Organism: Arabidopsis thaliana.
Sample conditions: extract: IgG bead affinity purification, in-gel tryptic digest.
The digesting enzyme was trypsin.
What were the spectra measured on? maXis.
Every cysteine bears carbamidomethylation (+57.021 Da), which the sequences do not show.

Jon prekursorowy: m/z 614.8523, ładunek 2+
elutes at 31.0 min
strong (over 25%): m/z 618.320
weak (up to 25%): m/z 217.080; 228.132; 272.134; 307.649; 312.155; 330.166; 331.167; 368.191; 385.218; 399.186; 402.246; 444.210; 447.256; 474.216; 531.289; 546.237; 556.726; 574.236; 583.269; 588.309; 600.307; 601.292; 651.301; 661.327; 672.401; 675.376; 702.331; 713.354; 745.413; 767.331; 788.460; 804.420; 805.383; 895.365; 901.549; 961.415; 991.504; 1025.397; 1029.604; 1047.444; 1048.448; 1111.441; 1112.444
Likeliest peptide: AQQLLQTVATR [very likely]
PTMs: none
Calculated monoisotopic mass: 1227.6935 Da
Precursor error: -2.8 ppm
Matched intensity: 4%
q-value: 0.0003
Stretches of unproven order: A1-Q2, Q6-R11
Annotation: y6 = 675.38, y7 = 788.46, y8 = 901.55, y9 = 1029.60